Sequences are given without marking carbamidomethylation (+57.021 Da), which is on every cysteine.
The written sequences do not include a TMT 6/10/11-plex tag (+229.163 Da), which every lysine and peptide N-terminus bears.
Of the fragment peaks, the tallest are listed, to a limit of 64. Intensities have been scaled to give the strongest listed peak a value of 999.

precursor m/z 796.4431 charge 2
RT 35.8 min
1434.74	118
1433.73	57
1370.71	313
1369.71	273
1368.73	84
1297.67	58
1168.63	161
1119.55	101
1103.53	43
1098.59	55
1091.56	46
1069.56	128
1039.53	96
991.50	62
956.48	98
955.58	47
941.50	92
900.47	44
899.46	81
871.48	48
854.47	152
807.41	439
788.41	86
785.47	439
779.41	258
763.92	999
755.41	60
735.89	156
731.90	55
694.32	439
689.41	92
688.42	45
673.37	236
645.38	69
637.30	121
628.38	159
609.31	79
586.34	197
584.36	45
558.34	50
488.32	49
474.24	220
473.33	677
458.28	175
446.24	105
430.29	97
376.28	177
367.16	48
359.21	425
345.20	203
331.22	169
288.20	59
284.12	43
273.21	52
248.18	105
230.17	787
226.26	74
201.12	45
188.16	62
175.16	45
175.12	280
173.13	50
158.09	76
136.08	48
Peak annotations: y1 +K (376.28); y2 +P (473.33); y4 +SQ (688.42); y5 +P (785.47); y7 +GL (955.58); b1 +D (345.20); b2 +E (474.24); b3 +Y (637.30); b4 +G (694.32); b5 +L (807.41); b8 +PSQ (1119.55); y3-17 (584.36); a2 (446.24); a3 (609.31); a5 (779.41); a8 (1091.56); immonium Y (136.08); intact tag (230.17)
Potential peptides:
1. DEYGLPSQPK - 0.99
Modifications: only the fixed ones | Elemental formula: C66[13C]8H116N14[15N]2O22 | Error: +3.6 ppm | Bond coverage: 8 of 9 | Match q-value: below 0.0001 | Source protein: 5'-3' exoribonuclease 1 (XRN1, Q8IZH2) | Taxon: Homo sapiens | Observed mass: 1590.872 Da | Order taken from the database: S7-Q8

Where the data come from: Sample origin: Homo sapiens. Cleaved with trypsin. These are HCD spectra acquired on Orbitrap Fusion.